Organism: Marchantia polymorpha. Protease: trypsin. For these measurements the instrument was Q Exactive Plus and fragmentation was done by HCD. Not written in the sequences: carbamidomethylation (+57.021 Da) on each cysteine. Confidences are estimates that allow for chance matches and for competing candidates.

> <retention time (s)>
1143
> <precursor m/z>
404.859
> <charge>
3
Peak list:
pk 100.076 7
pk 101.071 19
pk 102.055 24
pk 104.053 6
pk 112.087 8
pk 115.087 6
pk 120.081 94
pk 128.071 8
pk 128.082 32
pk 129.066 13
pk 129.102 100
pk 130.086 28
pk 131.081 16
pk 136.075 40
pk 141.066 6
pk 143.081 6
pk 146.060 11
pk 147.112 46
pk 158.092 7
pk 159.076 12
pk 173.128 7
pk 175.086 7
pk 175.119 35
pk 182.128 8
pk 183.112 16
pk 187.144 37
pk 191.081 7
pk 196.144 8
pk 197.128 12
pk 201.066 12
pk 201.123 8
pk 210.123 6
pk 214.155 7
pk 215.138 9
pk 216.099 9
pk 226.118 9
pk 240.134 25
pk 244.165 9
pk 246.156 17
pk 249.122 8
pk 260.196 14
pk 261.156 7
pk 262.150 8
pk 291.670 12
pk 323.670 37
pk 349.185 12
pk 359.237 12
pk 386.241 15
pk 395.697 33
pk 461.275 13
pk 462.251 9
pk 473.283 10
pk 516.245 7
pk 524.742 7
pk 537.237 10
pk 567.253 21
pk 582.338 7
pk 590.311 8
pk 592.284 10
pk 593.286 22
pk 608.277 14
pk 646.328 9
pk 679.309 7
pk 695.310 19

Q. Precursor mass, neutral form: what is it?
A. That works out to 1211.555 Da: (m/z − 1.00728) × 3.

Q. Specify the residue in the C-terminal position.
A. It is lysine (K).

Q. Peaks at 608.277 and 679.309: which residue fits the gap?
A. A difference of 71.032 is observed; it matches alanine (A), residue mass 71.037.

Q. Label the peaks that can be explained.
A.
147.112 → y1
261.156 → y2
131.081 → y2^2
537.237 → y4
608.277 → y5
679.309 → y6
129.102 → y1-H2O
130.086 → y1-NH3
524.742 → y9-NH3^2
516.245 → b4-H2O
249.122 → a2
102.055 → Imm-E
104.053 → Imm-M
120.081 → Imm-F

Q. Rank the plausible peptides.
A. FEKEAAEM(ox)NK, 95%

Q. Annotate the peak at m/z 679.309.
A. At m/z 679.309: y6, corresponding to the last 6 residues (AAEMNK), charge 1+.

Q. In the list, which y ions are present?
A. y1, y2, y4, y5 and y6.

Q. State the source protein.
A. isoleucine--tRNA ligase (AXG93_4689s1280, A0A176WLX9), residues 42 to 51 (shared; other genes: 10).

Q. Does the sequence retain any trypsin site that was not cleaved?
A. No cut occurred after K3, so the count is 1.